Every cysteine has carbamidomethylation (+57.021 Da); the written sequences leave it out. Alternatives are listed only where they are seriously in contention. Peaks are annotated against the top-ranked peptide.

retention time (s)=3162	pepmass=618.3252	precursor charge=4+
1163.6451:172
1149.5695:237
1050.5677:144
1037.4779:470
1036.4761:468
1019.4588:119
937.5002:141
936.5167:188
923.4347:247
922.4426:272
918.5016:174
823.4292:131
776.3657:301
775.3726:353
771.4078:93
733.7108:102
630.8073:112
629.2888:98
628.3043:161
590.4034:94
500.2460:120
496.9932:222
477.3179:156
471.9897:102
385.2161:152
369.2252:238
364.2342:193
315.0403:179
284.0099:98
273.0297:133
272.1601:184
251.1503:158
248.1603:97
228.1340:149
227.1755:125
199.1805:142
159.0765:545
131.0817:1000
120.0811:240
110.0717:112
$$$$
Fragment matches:
248.16 → y2+
385.22 → y3+
500.25 → y4+
628.30 → y5+
775.37 → y6+
922.44 → y7+
1036.48 → y8+
1149.57 → y9+
733.71 → y19+++
771.41 → y20+++
159.08 → b2+
272.16 → b3+
1019.46 → y8-NH3+
630.81 → y10-NH3++
131.08 → a2+
199.18 → int(II-CO)
227.18 → int(II)
228.13 → int(VQ)
251.15 → int(LH)
364.23 → int(ILH)
477.32 → int(IILH)
110.07 → immonium H
120.08 → immonium F
1037.48 → y8+ isotope
Proposed sequence: SAIILHLSN[+0.9840]GSVQINFFQDHTK [0.80]; else SAIILHLSNGSVQ[+0.9840]INFFQDHTK [0.05]
The doubt is over which residue is modified.
Taxon: Homo sapiens | Precursor neutral mass: 2469.272 Da

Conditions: The sample originates from Homo sapiens. Protease: trypsin. Spectra were acquired by HCD fragmentation.